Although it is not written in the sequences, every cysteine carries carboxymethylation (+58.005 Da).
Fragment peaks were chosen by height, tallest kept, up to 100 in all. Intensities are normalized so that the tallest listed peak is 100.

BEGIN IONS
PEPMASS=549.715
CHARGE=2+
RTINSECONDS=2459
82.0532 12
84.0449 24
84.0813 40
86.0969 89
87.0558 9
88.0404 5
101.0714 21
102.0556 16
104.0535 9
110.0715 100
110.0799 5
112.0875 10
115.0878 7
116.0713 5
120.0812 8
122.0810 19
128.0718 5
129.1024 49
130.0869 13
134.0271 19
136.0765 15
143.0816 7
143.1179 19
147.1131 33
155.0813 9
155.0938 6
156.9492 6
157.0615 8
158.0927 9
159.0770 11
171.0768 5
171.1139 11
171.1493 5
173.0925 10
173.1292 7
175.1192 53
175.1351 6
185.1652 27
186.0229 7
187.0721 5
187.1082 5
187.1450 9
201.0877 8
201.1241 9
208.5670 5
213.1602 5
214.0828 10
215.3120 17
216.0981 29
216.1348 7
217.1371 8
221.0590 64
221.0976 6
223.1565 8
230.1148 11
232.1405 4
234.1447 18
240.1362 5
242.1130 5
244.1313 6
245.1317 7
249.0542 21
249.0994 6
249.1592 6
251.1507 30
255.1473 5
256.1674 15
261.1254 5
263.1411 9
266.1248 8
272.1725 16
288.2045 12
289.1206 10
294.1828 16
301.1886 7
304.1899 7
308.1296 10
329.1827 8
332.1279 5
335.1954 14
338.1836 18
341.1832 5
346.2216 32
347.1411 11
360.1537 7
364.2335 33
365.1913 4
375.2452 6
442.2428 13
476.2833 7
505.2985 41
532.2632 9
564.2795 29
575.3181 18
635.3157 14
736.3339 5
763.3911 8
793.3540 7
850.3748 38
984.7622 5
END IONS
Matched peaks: 84.0449 Imm-E-H2O; 86.0969 Imm-L/I; 102.0556 Imm-E; 112.0875 Imm-R-NH3; 158.0927 y1-NH3; 175.1192 y1; 221.0590 a2; 249.0542 b2; 288.2045 y2; 360.1537 y6-NH3++; 575.3181 y5; 736.3339 y6; 793.3540 y7; 850.3748 y8
Best match: SCGGCGTEIR (high)
Mods: only the fixed ones | Calculated monoisotopic mass: 1097.4118 Da | Bonds covered: 6 of 9 | Protein match: Actin binding LIM protein family member 2 (ABLIM2, A0A8I3WLM1) | Precursor neutral mass: 1097.415 Da

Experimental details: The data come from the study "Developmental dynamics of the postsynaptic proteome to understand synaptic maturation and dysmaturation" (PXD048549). The study's record names Callithrix jacchus and Mus musculus. Experimental condition: health: normal; time: adult; extract: postsynaptic density fraction. Protease for the digest: trypsin. The mass spectrometer used was Q Exactive HF-X, with HCD as the fragmentation method.